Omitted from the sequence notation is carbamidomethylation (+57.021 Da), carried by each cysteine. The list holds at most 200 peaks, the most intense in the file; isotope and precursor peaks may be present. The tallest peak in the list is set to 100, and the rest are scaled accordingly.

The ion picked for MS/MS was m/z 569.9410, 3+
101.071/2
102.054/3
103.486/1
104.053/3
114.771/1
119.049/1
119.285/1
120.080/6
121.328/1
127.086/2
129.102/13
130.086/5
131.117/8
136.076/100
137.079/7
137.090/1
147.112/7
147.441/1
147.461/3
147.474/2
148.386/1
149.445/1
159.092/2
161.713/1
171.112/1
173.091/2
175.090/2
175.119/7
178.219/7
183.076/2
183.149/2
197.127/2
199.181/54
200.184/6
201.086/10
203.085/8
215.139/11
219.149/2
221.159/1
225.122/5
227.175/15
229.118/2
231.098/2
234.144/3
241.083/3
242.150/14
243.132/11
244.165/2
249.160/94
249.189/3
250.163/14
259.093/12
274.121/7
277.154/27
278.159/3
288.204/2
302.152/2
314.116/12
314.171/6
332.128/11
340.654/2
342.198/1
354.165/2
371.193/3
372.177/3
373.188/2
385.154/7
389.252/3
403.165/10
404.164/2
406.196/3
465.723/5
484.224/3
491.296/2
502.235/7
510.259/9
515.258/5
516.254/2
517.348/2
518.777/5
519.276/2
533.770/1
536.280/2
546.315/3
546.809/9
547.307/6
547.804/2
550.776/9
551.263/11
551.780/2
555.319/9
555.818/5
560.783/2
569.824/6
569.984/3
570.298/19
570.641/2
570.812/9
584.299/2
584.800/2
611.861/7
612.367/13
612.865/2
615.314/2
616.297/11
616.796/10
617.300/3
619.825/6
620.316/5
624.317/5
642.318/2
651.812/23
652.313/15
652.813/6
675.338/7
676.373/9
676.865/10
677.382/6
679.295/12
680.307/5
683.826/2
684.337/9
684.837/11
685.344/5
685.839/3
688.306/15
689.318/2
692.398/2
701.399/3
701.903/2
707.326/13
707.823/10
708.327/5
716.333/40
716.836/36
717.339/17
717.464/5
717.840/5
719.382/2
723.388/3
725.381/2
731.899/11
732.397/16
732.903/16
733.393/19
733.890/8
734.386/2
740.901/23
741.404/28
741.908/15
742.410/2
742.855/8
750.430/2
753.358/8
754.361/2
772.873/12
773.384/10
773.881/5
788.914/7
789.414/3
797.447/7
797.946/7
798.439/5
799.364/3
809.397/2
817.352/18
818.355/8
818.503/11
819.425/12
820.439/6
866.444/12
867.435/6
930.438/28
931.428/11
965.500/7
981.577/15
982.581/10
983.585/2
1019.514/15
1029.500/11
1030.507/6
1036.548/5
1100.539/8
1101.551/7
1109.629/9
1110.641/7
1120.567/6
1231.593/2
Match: YLEAMAVIEHM[+15.9949]QEK, probability 0.99
Modified residues: oxidation on M11
Chemical formula: C74H118N18O24S2
Explained intensity: 55%
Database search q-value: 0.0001
Precursor neutral mass: 1706.801 Da
Residues whose order the peaks leave open: H10-E13
What each peak is: 147.112 = y1, 688.306 = y5, 817.352 = y6, 930.438 = y7, 465.723 = y7(2+), 1029.500 = y8, 515.258 = y8(2+), 1100.539 = y9, 550.776 = y9(2+), 1231.593 = y10, 616.297 = y10(2+), 651.812 = y11(2+), 716.333 = y12(2+), 772.873 = y13(2+), 277.154 = b2, 406.196 = b3, 129.102 = y1-H2O, 130.086 = y1-NH3, 624.317 = y5-CH4SO, 753.358 = y6-CH4SO, 866.444 = y7-CH4SO, 965.500 = y8-CH4SO, 1036.548 = y9-CH4SO, 518.777 = y9-CH4SO(2+), 584.299 = y10-CH4SO(2+), 684.337 = y12-CH4SO(2+), 707.326 = y12-H2O(2+), 249.160 = a2, 171.112 = int. AV, 173.091 = int. EA-CO, 175.090 = int. AM-CO, 183.076 = int. EA-H2O, 201.086 = int. EA, 203.085 = int. AM, 215.139 = int. LE-CO, 225.122 = int. LE-H2O, 243.132 = int. LE, 274.121 = int. AMA, 302.152 = int. MAV, 314.116 = int. EAM-H2O, 314.171 = int. LEA, 332.128 = int. EAM, 342.198 = int. VIE, 373.188 = int. AMAV, 403.165 = int. EAMA, 101.071 = imm Q, 102.054 = imm E, 104.053 = imm M, 136.076 = imm Y, 137.079 = imm Y iso1, 250.163 = a2 iso1, 278.159 = b2 iso1, 404.164 = int. EAMA iso1, 519.276 = y9-CH4SO(2+) iso1, 584.800 = y10-CH4SO(2+) iso1, 616.796 = y10(2+) iso1, 617.300 = y10(2+) iso2, 652.313 = y11(2+) iso1, 652.813 = y11(2+) iso2, 684.837 = y12-CH4SO(2+) iso1, 685.344 = y12-CH4SO(2+) iso2, 685.839 = y12-CH4SO(2+) iso3, 689.318 = y5 iso1, 707.823 = y12-H2O(2+) iso1, 708.327 = y12-H2O(2+) iso2, 716.836 = y12(2+) iso1, 717.339 = y12(2+) iso2, 717.840 = y12(2+) iso3, 754.361 = y6-CH4SO iso1, 773.384 = y13(2+) iso1, 773.881 = y13(2+) iso2, 818.355 = y6 iso1, 867.435 = y7-CH4SO iso1, 931.428 = y7 iso1, 1030.507 = y8 iso1, 1101.551 = y9 iso1
Probably co-isolated: LIEEIQYTSIKTIR, 3+, precursor 569.66. Ions: 175.119 = y1, 227.175 = b2, 288.204 = y2, 389.252 = y3, 517.348 = y4, 717.464 = y6, 818.503 = y7, 981.577 = y8, 1109.629 = y9

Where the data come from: Sample details: run type: standard; material: synthetic tryptic peptide pool. Data were collected with HCD fragmentation on Orbitrap Fusion ETD. No biological sample was used; the peptides were synthesised.